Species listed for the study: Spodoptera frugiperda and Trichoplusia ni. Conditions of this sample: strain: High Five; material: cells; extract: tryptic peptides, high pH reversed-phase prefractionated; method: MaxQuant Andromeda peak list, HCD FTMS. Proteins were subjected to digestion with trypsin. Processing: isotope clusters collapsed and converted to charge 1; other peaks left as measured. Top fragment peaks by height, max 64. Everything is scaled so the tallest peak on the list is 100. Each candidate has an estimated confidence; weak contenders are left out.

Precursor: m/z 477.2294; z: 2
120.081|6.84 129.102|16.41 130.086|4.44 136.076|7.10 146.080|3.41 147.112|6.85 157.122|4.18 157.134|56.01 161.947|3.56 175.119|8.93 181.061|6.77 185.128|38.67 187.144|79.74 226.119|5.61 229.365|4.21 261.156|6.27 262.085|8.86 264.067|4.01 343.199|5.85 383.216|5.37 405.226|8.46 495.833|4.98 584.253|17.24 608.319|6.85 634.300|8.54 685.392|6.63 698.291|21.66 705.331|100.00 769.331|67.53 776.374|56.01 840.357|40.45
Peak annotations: 175.119: y1 +R | 584.253: y4 +DM(ox)F | 698.291: y5 +N | 769.331: y6 +A | 840.357: y7 +A | 185.128: b2 +LA | 405.226: y3-CH4SO | 705.331: y6-CH4SO | 157.134: a2 | 120.081: Imm-F
Leading candidate: LAANDM(ox)FR
Conf.: 0.99
PTMs: oxidation on M6
Molecular formula: C40H64N12O13S
Theoretical neutral mass: 952.4437 Da
Explained intensity: 59%